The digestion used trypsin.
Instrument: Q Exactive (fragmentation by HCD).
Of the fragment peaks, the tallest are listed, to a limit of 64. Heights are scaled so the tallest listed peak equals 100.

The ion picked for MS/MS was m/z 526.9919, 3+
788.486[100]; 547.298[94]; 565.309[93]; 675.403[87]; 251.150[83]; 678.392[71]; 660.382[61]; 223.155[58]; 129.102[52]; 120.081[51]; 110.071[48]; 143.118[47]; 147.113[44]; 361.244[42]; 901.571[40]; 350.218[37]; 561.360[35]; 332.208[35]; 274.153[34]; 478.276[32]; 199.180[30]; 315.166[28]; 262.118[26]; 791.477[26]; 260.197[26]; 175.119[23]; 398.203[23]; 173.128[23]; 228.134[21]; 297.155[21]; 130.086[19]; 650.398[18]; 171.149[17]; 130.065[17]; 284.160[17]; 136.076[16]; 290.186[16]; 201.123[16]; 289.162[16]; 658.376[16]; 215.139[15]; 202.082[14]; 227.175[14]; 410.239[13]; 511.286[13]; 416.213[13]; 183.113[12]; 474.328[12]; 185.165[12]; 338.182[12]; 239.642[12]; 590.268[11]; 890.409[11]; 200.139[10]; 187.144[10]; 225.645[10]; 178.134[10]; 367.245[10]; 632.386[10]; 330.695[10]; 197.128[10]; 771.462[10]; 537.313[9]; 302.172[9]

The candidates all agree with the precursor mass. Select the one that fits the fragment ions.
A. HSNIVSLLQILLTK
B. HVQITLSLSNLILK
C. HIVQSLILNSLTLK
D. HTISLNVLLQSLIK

Option C. Matched b and y ions stand at 3 for A, 7 for B, 16 for C and 4 for D.

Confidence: 0.99
Matched peaks: 110.071 imm. H; 129.102 y1-H2O; 130.086 y1-NH3; 147.113 y1; 173.128 internal SL-CO; 183.113 internal SL-H2O; 187.144 internal LT-CO; 197.128 internal LT-H2O; 199.180 internal LI-CO; 200.139 internal VQ-CO; 201.123 internal SL; 202.082 internal NS; 215.139 internal LT; 223.155 a2; 227.175 internal LI; 228.134 internal VQ; 239.642 b4 2+; 251.150 b2; 260.197 y2; 274.153 b5-H2O 2+; 284.160 internal SLT-H2O; 297.155 internal VQS-H2O; 302.172 internal SLT; 315.166 internal VQS; 330.695 b6-H2O 2+; 332.208 b3-H2O; 350.218 b3; 361.244 y3; 416.213 internal NSLT; 474.328 y4; 478.276 b4; 537.313 a5; 547.298 b5-H2O; 561.360 y5; 565.309 b5; 650.398 a6; 658.376 y6-NH3; 660.382 b12 2+; 675.403 y6; 678.392 b6; 771.462 y7-NH3; 788.486 y7; 791.477 b7; 901.571 y8